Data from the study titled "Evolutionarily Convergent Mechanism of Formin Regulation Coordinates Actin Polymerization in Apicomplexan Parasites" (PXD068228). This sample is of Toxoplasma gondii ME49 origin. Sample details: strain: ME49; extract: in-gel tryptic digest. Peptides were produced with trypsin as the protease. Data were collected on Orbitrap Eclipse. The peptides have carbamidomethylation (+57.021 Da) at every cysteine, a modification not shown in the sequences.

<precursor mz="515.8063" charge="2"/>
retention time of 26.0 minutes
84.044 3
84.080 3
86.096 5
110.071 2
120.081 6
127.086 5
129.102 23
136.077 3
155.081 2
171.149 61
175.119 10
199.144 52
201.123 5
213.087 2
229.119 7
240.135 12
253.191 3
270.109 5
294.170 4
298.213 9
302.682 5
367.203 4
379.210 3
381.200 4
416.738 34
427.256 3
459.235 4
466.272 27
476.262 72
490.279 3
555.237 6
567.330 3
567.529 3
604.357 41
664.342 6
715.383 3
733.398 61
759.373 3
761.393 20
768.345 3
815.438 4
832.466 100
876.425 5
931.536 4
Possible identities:
1. VVVEKPFGR - firm, 99%
PTMs: none
Calculated mass: 1029.5971 Da
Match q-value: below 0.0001
Identified fragments:
imm E-H2O	84.044
imm K-NH3	84.080
imm F	120.081
a2	171.149
y1	175.119
b2	199.144
VE-CO internal	201.123
VE internal	229.119
y5-NH3(2+)	294.170
b3	298.213
y5(2+)	302.682
y6(2+)	367.203
y3	379.210
y7(2+)	416.738
b4	427.256
y4-NH3	459.235
y8(2+)	466.272
y4	476.262
y5	604.357
y6-H2O	715.383
y6	733.398
y7-NH3	815.438
y7	832.466
y8	931.536